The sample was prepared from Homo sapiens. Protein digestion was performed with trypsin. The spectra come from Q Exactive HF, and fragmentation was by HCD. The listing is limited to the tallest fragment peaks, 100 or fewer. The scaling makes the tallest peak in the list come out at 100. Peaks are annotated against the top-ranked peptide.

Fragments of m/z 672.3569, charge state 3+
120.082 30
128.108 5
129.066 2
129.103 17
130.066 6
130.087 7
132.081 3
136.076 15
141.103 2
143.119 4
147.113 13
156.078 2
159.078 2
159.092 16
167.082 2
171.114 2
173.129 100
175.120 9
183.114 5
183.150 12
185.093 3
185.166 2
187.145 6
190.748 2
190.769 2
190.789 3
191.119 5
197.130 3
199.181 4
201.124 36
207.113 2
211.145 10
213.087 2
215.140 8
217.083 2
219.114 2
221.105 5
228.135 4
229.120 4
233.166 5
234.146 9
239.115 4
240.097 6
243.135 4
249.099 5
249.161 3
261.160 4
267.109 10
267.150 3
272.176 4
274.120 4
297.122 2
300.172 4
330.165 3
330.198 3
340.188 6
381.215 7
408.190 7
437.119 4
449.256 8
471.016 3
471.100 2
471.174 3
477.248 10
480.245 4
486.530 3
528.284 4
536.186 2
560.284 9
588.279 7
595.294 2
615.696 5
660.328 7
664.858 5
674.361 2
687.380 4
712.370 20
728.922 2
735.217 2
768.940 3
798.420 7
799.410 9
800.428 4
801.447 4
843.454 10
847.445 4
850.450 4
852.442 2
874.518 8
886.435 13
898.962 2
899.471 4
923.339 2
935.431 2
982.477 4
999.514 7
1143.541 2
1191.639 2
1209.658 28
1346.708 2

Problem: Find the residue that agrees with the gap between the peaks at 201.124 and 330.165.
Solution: The residue mass of glutamate (E) is 129.043, which matches the gap of 129.041.

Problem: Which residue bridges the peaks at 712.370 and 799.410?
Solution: Peak-to-peak difference 87.040; matches serine (S), residue mass 87.032.

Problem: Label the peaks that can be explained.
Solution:
- y_1, 147.11
- y_2, 234.15
- y_3, 381.22
- y_4, 528.28
- y_6, 712.37
- y_7, 799.41
- y_8, 886.44
- y_9, 999.51
- y_11, 1209.66
- y_12, 1346.71
- y_15^2, 843.45
- b_2, 201.12
- b_3, 330.17
- y_1-H2O, 129.10
- y_1-NH3, 130.09
- y_11-H2O, 1191.64
- y_12-H2O^2, 664.86
- y_16-H2O^2, 898.96
- y_16-NH3^2, 899.47
- b_2-H2O, 183.11
- a_2, 173.13
- internal SP-H2O, 167.08
- internal PL-CO, 183.15
- internal SP, 185.09
- internal PL, 211.15
- internal LE-CO, 215.14
- internal EH-CO, 239.12
- internal LE, 243.14
- internal EH-H2O, 249.10
- internal EH, 267.11
- internal LEP, 340.19
- internal PLEH, 477.25
- F immonium, 120.08

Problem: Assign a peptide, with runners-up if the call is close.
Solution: SLEPLEHPLISSPSFFSK (almost certain, 99%)

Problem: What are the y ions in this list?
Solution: y1, y2, y3, y4, y6, y7, y8, y9, y11, y12 and y15.

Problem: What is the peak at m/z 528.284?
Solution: Peak m/z 528.284 -> y_4: the last 4 residues (FFSK), charge 1+.